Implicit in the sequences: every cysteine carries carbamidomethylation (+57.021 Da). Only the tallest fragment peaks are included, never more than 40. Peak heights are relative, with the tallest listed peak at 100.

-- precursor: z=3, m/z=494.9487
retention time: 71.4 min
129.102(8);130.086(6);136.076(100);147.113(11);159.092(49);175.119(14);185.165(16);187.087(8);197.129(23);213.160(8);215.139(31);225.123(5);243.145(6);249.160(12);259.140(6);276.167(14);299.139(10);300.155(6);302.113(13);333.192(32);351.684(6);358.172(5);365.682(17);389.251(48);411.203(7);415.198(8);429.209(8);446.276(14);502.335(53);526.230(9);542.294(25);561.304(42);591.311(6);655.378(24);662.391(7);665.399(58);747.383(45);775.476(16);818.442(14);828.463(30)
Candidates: {"NKDAILYYILTR": "99%"}
Elemental formula: C69H111N17O19
Theoretical neutral mass: 1481.8242 Da
Mass error: +0.0 ppm
Matched intensity: 58%
Bonds covered: 10 of 11
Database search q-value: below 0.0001
Protein: Capsule polysaccharide biosynthesis protein (SMUL_2545, A0AA86AQ25)
Protein positions: 350-361
Species: Sulfurospirillum multivorans
Assigned peaks:
129.102(8) unknown;130.086(6) unknown;136.076(100) Y immonium;147.113(11) unknown;159.092(49) unknown;175.119(14) y1;185.165(16) unknown;187.087(8) unknown;197.129(23) internal-LT-H2O;213.160(8) unknown;215.139(31) internal-LT;225.123(5) unknown;243.145(6) b2;249.160(12) unknown;259.140(6) y2-NH3;276.167(14) y2;299.139(10) unknown;300.155(6) internal-DAI;302.113(13) unknown;333.192(32) unknown;351.684(6) unknown;358.172(5) b3;365.682(17) unknown;389.251(48) y3;411.203(7) b4-H2O;415.198(8) unknown;429.209(8) b4;446.276(14) unknown;502.335(53) y4;526.230(9) unknown;542.294(25) b5;561.304(42) unknown;591.311(6) unknown;655.378(24) b6;662.391(7) unknown;665.399(58) y5;747.383(45) unknown;775.476(16) unknown;818.442(14) b7;828.463(30) y6

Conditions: Species listed for the study: Sulfurospirillum multivorans and Sulfurospirillum cavolei NBRC 109482. Proteomics of Sulfurospirillum multivorans and Sulfurospirillum cavolei to study fermentative hydrogen production. Cells were grown on pyruvate alone (fermentation) or pyruvate with fumarate as electron acceptor (respiration), and their proteomes were compared to identify the hydrogenase and enzymes involved in fermentation. Sample conditions: material: cells; extract: crude extract, short SDS gel cleanup. Cleavage enzyme: trypsin. Fragmentation by HCD; spectra measured on Orbitrap Fusion.